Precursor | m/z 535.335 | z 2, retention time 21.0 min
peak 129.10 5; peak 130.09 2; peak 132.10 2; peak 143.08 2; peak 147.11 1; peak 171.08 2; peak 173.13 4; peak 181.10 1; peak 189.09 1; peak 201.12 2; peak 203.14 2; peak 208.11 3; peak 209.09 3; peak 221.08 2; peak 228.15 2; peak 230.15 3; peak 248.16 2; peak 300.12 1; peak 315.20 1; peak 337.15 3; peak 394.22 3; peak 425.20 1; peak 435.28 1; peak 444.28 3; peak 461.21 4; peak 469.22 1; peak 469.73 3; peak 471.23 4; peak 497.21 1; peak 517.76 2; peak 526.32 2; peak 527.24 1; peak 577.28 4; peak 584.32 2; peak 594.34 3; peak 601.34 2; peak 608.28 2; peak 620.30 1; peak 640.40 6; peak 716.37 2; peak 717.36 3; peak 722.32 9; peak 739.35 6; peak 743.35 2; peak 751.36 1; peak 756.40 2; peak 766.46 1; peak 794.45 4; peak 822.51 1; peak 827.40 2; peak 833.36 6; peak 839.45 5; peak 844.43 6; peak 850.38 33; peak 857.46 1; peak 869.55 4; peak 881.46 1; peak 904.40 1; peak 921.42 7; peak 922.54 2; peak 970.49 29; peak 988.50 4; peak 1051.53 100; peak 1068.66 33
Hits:
#1 TVTKPVPVTK: 90%
PTMs: none | Calculated monoisotopic mass: 1068.6543 Da | Share of listed intensity explained: 10% | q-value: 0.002 | Protein match: Zinc finger protein 512B (ZNF512B, Q96KM6) | Residues: 283-292 | Residues whose order the peaks leave open: T1-V2, T3-K4, P5-V6, P7-V8
Assignments: 147.11 y1+, 248.16 y2+, 444.28 y4+, 640.40 y6+, 869.55 y8+, 435.28 y8++, 201.12 b2+, 822.51 b8+, 129.10 y1-H2O+, 130.09 y1-NH3+, 230.15 y2-H2O+, 173.13 a2+

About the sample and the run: The material is from Homo sapiens. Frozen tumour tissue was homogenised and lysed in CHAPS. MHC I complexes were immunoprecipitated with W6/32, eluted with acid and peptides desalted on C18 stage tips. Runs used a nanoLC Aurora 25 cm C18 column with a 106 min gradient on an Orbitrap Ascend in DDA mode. Experimental condition: material: primary tumor tissue (colon); clinical group: gastrointestinal stromal tumor; extract: HLA class I peptides (W6/32 immunoprecipitation). The peptides under study were measured in the absence of a protease digestion step. Tandem mass spectra were obtained on Orbitrap Ascend.